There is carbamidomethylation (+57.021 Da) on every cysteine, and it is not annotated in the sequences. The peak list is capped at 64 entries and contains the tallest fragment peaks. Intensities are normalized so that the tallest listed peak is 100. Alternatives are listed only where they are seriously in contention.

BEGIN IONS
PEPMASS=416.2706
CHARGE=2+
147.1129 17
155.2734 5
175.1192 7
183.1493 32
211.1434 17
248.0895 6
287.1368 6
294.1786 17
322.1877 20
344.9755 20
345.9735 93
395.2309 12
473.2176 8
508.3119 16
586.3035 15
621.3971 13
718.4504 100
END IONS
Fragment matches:
147.1129 y1
294.1786 y2
395.2309 y3
508.3119 y4
621.3971 y5
718.4504 y6
211.1434 b2
183.1493 a2
Assignment: IPLITFK
Confidence in the match: very high
Modified residues: none | Molecular formula: C42H70N8O9 | Precursor mass error: +0.1 ppm | Cleavages seen: 6 of 6 | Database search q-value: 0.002 | Measured neutral mass: 830.527 Da

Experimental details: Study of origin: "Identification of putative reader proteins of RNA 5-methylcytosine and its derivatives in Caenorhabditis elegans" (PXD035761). This sample is of Caenorhabditis elegans origin. Conditions of this sample: material: whole worm lysate, RNA bait pulldown; time: gravid adult; medium: NGM plates with E. coli HB101. Enzyme: trypsin. For these measurements the instrument was Q Exactive. Processing: isotope clusters collapsed and converted to charge 1; other peaks left as measured.